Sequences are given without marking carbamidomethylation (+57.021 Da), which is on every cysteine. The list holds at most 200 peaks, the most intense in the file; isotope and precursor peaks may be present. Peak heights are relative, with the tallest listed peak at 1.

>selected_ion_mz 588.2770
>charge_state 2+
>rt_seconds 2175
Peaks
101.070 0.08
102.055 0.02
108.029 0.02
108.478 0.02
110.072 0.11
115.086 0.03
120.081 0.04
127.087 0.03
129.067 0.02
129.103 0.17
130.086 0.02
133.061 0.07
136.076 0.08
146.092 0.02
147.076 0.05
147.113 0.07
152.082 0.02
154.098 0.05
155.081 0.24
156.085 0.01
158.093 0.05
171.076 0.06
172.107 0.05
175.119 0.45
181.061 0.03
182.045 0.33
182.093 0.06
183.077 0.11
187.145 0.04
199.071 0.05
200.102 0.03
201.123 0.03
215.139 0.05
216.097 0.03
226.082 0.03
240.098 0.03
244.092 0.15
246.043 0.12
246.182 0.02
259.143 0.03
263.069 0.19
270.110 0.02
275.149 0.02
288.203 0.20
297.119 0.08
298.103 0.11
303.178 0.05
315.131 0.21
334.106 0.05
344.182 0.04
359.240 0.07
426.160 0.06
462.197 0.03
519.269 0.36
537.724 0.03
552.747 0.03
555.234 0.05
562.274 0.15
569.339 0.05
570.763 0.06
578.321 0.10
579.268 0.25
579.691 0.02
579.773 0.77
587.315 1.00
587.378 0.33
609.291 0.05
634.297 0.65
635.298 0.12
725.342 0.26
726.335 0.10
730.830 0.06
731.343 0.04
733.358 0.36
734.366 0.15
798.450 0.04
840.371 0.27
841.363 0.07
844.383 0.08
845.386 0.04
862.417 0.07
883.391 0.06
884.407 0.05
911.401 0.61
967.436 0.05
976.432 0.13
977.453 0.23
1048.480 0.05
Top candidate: QADQVDCAIR, firm, 99%
Modifications: only the fixed ones
Molecular formula: C46H78N16O18S
Monoisotopic mass: 1174.5401 Da
Bond coverage: 8 of 9
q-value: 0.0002
Observed mass: 1174.539 Da
Fragment annotation:
101.070 → a1
158.093 → y1-NH3
172.107 → a2
175.119 → y1
182.093 → b2-H2O
183.077 → b2-NH3
200.102 → b2
216.097 → int. DQ-CO
244.092 → int. DQ
288.203 → y2
297.119 → b3-H2O
298.103 → b3-NH3
315.131 → b3
359.240 → y3
426.160 → b4-NH3
519.269 → y4
579.268 → parent-H2O(2+)
634.297 → y5
635.298 → y5 iso1
733.358 → y6
734.366 → y6 iso1

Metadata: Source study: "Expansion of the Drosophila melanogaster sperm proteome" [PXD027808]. Sample: Drosophila melanogaster. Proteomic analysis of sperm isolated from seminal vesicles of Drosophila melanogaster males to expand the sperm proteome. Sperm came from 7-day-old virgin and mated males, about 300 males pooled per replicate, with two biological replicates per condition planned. The sample: strain: w1118; material: sperm from seminal vesicles; time: 7 days old; medium: cornmeal medium. Protein cleavage by trypsin. The instrument was Q Exactive.